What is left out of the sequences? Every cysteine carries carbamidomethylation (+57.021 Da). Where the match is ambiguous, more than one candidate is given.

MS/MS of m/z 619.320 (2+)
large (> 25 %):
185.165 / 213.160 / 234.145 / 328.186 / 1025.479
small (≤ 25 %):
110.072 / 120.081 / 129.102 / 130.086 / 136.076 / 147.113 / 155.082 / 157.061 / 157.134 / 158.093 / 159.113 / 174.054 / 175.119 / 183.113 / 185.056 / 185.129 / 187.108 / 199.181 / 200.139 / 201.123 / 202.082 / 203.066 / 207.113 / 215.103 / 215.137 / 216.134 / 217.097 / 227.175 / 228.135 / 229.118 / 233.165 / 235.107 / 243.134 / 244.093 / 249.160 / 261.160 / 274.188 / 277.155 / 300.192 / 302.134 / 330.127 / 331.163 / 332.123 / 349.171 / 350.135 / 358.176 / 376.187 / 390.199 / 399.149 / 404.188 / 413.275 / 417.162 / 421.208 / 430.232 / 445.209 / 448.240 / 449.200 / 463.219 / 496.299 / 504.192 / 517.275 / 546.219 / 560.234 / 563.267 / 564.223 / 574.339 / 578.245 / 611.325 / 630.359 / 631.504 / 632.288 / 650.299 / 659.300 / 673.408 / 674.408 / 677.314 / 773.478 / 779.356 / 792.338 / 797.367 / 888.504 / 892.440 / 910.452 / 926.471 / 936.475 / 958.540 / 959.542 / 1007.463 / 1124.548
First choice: LVDLFSDVDSK, very strong, 99%
Mods: none; Formula: C55H88N12O20; Matched intensity: 77%; Bonds covered: 10 of 10; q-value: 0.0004; Taxon: Spodoptera frugiperda; Neutral mass: 1236.625 Da
Marked peaks:
- 120.081: Imm-F
- 129.102: y1-H2O
- 130.086: y1-NH3
- 147.113: y1
- 185.056: internal SD-H2O
- 185.165: a2
- 187.108: internal VD-CO
- 201.123: internal DL-CO
- 203.066: internal SD
- 207.113: internal FS-CO
- 213.160: b2
- 215.103: internal VD
- 216.134: y2-H2O
- 217.097: internal FS-H2O
- 229.118: internal DL
- 233.165: internal LF-CO
- 234.145: y2
- 235.107: internal FS
- 261.160: internal LF
- 300.192: a3
- 302.134: internal SDV
- 328.186: b3
- 330.127: internal DVD
- 331.163: y3-H2O
- 332.123: internal FSD-H2O
- 349.171: y3
- 350.135: internal FSD
- 376.187: internal DLF
- 417.162: internal SDVD
- 430.232: y4-H2O
- 448.240: y4
- 449.200: internal FSDV
- 463.219: internal DLFS
- 563.267: y5
- 632.288: y6-H2O
- 650.299: y6
- 779.356: y7-H2O
- 797.367: y7
- 892.440: y8-H2O
- 910.452: y8
- 1007.463: y9-H2O
- 1025.479: y9
- 1124.548: y10

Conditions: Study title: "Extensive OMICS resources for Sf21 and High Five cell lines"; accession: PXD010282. The study covers Spodoptera frugiperda and Trichoplusia ni. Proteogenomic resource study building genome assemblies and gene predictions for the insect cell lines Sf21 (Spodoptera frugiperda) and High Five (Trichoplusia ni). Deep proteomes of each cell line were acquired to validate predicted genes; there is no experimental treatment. Conditions of this sample: strain: Sf21; material: cells; extract: tryptic peptides, high pH reversed-phase prefractionated; method: MaxQuant Andromeda peak list, HCD FTMS. Proteins were proteolysed with trypsin. Charge deconvolution was applied to those fragments whose charge was readable.